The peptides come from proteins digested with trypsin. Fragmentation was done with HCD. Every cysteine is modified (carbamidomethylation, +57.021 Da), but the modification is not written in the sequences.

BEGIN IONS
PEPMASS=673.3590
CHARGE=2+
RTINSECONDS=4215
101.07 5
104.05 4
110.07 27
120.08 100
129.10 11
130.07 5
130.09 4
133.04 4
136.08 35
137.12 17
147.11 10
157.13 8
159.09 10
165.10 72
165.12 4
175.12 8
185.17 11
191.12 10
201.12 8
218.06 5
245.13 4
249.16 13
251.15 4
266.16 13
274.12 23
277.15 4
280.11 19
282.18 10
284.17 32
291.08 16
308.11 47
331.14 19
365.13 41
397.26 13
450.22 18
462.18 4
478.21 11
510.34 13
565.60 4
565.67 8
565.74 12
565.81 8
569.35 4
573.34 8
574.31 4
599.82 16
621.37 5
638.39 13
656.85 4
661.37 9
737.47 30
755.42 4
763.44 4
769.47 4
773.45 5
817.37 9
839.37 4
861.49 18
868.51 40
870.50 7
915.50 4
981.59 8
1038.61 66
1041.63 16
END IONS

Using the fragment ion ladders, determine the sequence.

The precursor at m/z 673.3590, charge 2+, has a neutral mass of 1344.703 Da.

y-ion series, C-terminus onward, starting at 19.018 (water plus a proton):
y1 147.11: +128.09 = K
y2 284.17: +137.06 = H
y3 397.26: +113.09 = L/I
y4 510.34: +113.08 = L/I
y5 638.39: +128.05 = Q
y6 737.47: +99.08 = V
y7 868.51: +131.04 = M
y8 981.59: +113.08 = L/I
y9 1038.61: +57.02 = G
Last y -> MH+ (whole peptide): 307.10 = perhaps C(+57.02) + F (order unknown)

Reading the b ions from the N-terminus, with a proton (1.007) as the start:
b2 308.11: +307.10 = perhaps C(+57.02) + F (order unknown)
b3 365.13: +57.02 = G
b4 478.21: +113.08 = L/I

Reading, N- to C-terminus: (307.10 Da)GLMVQLLHK (unresolved stretches are given as masses). Any L could be I.

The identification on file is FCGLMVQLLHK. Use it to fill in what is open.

307.10 = FC(cam) (calculated 307.099)
The whole peptide comes to 1344.705 Da, against 1344.703 measured.

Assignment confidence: 0.99
Ions assigned: 101.07: imm. Q, 104.05: imm. M, 110.07: imm. H, 120.08: imm. F, 129.10: y1-H2O, 130.09: y1-NH3, 133.04: imm. C(cam), 147.11: y1, 218.06: internal CG, 251.15: internal LH, 266.16: y2-H2O, 280.11: a2, 284.17: y2, 308.11: b2, 331.14: internal CGL, 365.13: b3, 397.26: y3, 450.22: a4, 462.18: internal CGLM, 478.21: b4, 510.34: y4, 599.82: y10++, 621.37: y5-NH3, 638.39: y5, 737.47: y6, 868.51: y7, 981.59: y8, 1038.61: y9